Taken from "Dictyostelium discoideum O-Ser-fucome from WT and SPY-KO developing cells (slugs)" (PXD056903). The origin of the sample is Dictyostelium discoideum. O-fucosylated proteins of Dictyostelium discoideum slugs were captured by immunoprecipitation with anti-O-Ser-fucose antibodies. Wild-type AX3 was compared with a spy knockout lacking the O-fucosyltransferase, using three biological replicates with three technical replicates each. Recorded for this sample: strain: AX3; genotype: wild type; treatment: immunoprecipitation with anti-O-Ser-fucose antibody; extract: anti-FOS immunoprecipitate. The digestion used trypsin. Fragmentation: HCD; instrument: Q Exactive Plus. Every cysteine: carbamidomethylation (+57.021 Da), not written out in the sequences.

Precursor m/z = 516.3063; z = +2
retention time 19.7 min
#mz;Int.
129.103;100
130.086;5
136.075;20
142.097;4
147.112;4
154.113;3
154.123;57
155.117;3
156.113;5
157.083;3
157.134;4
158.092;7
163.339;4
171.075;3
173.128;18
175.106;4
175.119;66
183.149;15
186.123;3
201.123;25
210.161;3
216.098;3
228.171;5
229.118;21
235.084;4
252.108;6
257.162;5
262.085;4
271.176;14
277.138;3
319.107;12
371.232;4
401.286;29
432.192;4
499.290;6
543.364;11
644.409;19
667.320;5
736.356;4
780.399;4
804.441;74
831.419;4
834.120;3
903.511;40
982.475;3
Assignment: KVCTGLVVR
Confidence: 99%
Theoretical neutral mass: 1030.5957 Da
Precursor error: +2.2 ppm
Share of listed intensity explained: 39%
Bond coverage: 5 of 8
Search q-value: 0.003
Neutral mass: 1030.598 Da
Labelled peaks: y1-NH3+ 158.09, y1+ 175.12, b2-H2O+ 210.16, b2+ 228.17, y2-NH3+ 257.16, CTG internal 319.11, TGLV internal 371.23, CTGL internal 432.19, y5+ 543.36, y6+ 644.41, y7+ 804.44, y8+ 903.51